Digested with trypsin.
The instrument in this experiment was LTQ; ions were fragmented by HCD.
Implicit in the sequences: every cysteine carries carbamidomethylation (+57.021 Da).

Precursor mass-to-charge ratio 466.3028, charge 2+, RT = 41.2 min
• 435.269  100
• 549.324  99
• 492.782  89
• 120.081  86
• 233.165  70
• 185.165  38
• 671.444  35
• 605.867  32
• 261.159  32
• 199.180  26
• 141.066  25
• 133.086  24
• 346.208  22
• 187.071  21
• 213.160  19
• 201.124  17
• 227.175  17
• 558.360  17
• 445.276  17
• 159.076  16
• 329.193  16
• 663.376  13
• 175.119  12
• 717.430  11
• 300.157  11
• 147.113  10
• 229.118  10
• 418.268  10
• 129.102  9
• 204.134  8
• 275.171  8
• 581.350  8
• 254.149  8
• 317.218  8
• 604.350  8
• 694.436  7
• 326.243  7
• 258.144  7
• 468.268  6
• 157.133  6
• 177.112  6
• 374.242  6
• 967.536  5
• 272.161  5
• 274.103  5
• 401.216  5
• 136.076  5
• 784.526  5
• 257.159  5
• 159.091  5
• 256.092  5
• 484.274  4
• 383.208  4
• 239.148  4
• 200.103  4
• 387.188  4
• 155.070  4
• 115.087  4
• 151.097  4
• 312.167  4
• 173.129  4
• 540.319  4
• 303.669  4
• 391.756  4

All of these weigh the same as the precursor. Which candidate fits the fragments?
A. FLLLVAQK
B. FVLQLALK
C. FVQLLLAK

Answer: A

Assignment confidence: 99%
Ion assignments: 147.113 (y1+) | 275.171 (y2+) | 346.208 (y3+) | 445.276 (y4+) | 558.360 (y5+) | 671.444 (y6+) | 784.526 (y7+) | 261.159 (b2+) | 374.242 (b3+) | 129.102 (y1-H2O+) | 257.159 (y2-H2O+) | 258.144 (y2-NH3+) | 233.165 (a2+) | 120.081 (imm. F)
Likely also present: VIIWTIGK, charge 2, m/z 465.30; its peaks: 204.134 (y2+) | 213.160 (b2+) | 317.218 (y3+) | 326.243 (b3+) | 418.268 (y4+) | 717.430 (y6+)